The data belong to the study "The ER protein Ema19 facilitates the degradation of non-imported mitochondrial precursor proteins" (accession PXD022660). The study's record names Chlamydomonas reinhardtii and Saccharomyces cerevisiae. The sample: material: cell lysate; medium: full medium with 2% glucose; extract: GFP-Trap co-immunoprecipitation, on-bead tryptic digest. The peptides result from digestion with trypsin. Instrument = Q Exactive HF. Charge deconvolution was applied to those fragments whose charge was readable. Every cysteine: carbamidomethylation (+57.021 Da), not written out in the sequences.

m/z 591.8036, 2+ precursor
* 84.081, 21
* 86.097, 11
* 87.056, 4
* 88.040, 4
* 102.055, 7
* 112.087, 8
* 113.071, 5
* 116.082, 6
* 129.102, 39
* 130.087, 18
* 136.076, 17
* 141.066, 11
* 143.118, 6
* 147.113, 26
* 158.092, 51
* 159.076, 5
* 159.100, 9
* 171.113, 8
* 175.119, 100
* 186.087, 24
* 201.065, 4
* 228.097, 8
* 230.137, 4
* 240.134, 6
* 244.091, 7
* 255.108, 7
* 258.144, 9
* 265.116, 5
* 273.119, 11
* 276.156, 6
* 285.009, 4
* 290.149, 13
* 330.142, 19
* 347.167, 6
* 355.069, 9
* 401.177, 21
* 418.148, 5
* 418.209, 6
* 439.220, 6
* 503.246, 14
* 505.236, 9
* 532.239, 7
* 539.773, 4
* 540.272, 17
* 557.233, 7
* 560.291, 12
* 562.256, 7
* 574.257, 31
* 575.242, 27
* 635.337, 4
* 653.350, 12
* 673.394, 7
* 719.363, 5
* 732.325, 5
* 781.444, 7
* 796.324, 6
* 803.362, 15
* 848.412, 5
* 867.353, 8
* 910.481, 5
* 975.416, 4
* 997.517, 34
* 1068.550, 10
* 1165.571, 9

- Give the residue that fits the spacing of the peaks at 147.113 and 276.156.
  For a gap of 129.043, the match is glutamate (E), with residue mass 129.043.

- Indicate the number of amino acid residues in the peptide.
  Residues: 10.

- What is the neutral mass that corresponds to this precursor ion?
  1181.593 Da [(m/z − 1.00728) × 2].

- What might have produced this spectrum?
  NASEKLTYEK, 99%

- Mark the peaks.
  immonium K-NH3 (84.081) | immonium L/I (86.097) | a1 (87.056) | immonium E (102.055) | y1-H2O (129.102) | y1-NH3 (130.087) | immonium Y (136.076) | y1 (147.113) | a2 (158.092) | b2 (186.087) | b3-H2O (255.108) | y2-H2O (258.144) | b3 (273.119) | y2 (276.156) | y3 (439.220) | y4 (540.272) | y5-H2O (635.337) | y5 (653.350) | y6 (781.444) | y7 (910.481) | y8 (997.517) | y9 (1068.550)